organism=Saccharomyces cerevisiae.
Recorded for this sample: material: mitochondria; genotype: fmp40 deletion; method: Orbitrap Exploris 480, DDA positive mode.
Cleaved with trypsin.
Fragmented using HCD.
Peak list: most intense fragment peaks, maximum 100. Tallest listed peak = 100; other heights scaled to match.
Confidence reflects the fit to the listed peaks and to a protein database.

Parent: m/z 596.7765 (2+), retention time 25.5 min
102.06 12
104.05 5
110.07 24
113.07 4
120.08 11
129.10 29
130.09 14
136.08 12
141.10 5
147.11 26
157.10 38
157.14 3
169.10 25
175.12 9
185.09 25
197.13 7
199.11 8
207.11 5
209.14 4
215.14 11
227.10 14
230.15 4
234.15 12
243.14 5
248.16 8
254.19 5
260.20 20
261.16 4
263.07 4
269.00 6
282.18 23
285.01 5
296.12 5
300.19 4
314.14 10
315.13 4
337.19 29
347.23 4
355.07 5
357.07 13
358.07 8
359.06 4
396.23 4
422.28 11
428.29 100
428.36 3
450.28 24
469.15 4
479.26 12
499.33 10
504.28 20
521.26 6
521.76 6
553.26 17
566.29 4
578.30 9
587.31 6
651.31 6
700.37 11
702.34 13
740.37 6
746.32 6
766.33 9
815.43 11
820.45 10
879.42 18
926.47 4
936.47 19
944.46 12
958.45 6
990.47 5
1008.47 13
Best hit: SPELDM[+15.9949]DELK (0.99)
Modifications: oxidation on M6 | Chemical formula: C49H81N11O21S | Calculated monoisotopic mass: 1191.5329 Da | Precursor error: +4.6 ppm | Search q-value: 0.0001 | From protein: Ribonuclease P protein component, mitochondrial (RPM2, Q02773) | Residues: 1106-1115 | Observed mass: 1191.538 Da | Order taken from the database: M6-E8
What each peak is: [(102.06, "imm(E)"), (104.05, "imm(M)"), (129.10, "y1-H2O"), (130.09, "y1-NH3"), (147.11, "y1"), (157.10, "a2"), (185.09, "b2"), (260.20, "y2"), (296.12, "b3-H2O"), (314.14, "b3"), (521.26, "y9-CH4SO(2+)"), (521.76, "y9-CH4SO(2+) M+1"), (553.26, "y9(2+)"), (587.31, "y5-CH4SO"), (651.31, "y5"), (702.34, "y6-CH4SO"), (766.33, "y6"), (879.42, "y7"), (944.46, "y8-CH4SO"), (990.47, "y8-H2O"), (1008.47, "y8")]